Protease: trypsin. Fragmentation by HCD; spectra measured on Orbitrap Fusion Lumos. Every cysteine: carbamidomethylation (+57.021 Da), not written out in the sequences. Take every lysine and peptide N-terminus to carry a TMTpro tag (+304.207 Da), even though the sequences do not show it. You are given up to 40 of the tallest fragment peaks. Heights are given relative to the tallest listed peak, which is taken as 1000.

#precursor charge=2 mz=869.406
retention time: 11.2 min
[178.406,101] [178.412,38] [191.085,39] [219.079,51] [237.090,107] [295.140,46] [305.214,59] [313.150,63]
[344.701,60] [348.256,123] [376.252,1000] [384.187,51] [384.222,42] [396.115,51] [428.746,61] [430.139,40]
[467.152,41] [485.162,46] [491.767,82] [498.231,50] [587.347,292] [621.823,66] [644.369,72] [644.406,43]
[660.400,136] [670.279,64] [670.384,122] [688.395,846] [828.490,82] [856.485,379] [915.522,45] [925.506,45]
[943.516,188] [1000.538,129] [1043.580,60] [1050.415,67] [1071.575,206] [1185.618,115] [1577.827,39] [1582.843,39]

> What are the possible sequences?
APNTPASGANGDGSMS 99%

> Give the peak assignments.
ion	m/z
b1	376.252
b4	688.395
b6	856.485
b3	587.347
b9	1071.575
b7	943.516
a4	660.400
b8	1000.538
a1	348.256
b4-H2O	670.384
b10	1185.618
y2	237.090
a6	828.490
y12	1050.415
internal PNT	313.150
a9	1043.580
whole tag	305.214
y2-H2O	219.079
internal NTPA	384.187
internal PASGAN	498.231
internal PNT-H2O	295.140
b7-H2O	925.506
a7	915.522